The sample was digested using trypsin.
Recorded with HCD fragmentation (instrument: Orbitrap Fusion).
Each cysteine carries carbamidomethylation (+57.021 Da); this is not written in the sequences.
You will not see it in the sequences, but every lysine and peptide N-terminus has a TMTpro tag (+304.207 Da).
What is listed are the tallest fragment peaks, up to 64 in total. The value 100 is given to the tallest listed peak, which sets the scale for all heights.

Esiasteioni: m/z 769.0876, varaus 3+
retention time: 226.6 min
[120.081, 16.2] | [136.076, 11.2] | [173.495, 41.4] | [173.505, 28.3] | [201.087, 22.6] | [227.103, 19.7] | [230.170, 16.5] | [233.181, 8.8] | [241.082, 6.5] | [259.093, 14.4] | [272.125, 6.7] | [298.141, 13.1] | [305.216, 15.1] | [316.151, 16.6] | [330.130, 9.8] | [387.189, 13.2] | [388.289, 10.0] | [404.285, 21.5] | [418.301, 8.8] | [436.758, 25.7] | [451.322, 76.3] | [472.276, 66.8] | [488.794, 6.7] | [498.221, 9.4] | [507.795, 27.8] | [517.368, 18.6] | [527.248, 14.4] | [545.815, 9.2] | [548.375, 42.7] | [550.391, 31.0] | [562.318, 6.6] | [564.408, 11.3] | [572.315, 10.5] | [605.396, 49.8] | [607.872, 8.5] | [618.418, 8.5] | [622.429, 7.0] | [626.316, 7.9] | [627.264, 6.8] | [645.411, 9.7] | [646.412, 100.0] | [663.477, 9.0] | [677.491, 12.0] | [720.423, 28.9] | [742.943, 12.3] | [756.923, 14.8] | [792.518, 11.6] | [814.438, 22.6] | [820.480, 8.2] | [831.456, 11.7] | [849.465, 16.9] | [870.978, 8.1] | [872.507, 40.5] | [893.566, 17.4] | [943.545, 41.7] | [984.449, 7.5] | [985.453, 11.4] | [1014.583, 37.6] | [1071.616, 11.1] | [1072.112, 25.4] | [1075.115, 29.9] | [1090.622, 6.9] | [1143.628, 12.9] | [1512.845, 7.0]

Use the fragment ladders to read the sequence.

Precursor m/z 769.0876, charge 3+, neutral mass 2304.241 Da.

From a start of water plus a proton (19.018), the y ions read from the C-terminal end:
y1 451.322: +432.304 = K(+304.21)
y2 548.375: +97.053 = P
y3 605.396: +57.021 = G
y4 720.423: +115.027 = maybe D
y5 849.465: +129.042 = E
Intact peptide (MH+) less the final y ion: 1455.78 = a gap, not read here

From the N-terminus, the b series, with one proton (1.007) as its origin:
b1 404.285: +403.278 = V with the terminal +304.21
b2 517.368: +113.083 = L/I
b3 646.412: +129.044 = E
b5 872.507: +226.095 = a gap that fits E + P (order open)
b6 943.545: +71.038 = A
b7 1014.583: +71.038 = A
b8 1143.628: +129.045 = E

From b 1143.628, y 849.465 and the neutral mass: 313.16 = a gap, not read here

Together the steps give VLE[226.095 Da]AAE[313.16 Da]E[115.027 Da]GPK, with each open stretch written as its mass. Leu and Ile weigh the same, so both are written L.

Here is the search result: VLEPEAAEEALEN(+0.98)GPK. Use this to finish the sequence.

226.095 = PE (calculated 226.095)
313.16 = EAL (calculated 313.164)
115.027 = N(+0.98) (calculated 115.027)
Calculated mass 2304.235 Da; observed 2304.241 Da.

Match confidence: 99%
Fragment annotation:
* 201.087 = internal EA
* 227.103 = internal EP
* 241.082 = internal EE-H2O
* 259.093 = internal EE
* 272.125 = internal EAA
* 298.141 = internal PEA
* 305.216 = intact tag
* 330.130 = internal AEE
* 404.285 = b1
* 451.322 = y1
* 498.221 = internal PEAAE
* 517.368 = b2
* 548.375 = y2
* 605.396 = y3
* 618.418 = a3
* 627.264 = internal PEAAEE
* 646.412 = b3
* 720.423 = y4
* 831.456 = y5-H2O
* 849.465 = y5
* 872.507 = b5
* 943.545 = b6
* 1014.583 = b7
* 1143.628 = b8